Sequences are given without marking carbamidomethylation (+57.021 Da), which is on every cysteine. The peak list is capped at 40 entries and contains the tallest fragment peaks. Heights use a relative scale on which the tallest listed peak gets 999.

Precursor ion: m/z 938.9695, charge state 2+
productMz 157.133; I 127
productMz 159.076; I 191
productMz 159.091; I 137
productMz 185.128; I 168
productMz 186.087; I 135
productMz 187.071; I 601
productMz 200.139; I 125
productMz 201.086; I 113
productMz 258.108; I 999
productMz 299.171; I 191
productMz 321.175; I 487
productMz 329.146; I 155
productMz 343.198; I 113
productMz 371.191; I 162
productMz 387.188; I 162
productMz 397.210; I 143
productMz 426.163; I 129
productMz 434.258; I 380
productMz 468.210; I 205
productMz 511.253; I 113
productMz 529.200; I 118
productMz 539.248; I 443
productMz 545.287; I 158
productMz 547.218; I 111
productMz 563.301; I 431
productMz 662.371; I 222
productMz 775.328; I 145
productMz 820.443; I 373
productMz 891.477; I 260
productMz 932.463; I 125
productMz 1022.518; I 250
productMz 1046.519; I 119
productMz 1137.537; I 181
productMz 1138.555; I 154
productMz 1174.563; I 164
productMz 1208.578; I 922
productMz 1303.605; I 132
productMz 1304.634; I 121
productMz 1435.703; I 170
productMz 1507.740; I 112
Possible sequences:
- GEALANIADMASAVEISSK (very high, 99%)
Monoisotopic mass: 1875.9248 Da
Error: -0.2 ppm
Cleavages seen: 13 of 18
Fragment annotation: 157.133 int(AL-CO), 159.076 a2+, 185.128 int(AL), 186.087 int(AN), 187.071 b2+, 201.086 int(EA), 258.108 b3+, 299.171 int(LAN), 321.175 y3+, 343.198 a4+, 371.191 b4+, 387.188 int(SAVE), 434.258 y4+, 539.248 b6-NH3+, 545.287 y5-H2O+, 563.301 y5+, 662.371 y6+, 820.443 y8+, 891.477 y9+, 1022.518 y10+, 1137.537 y11+, 1208.578 y12+, 1304.634 y13-NH3+, 1435.703 y14+

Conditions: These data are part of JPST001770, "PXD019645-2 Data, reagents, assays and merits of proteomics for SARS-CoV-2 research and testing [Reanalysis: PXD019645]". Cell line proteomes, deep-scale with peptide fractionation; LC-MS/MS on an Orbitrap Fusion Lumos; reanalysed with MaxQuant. Proteins were subjected to digestion with trypsin. Tandem mass spectra were obtained on Orbitrap Fusion Lumos.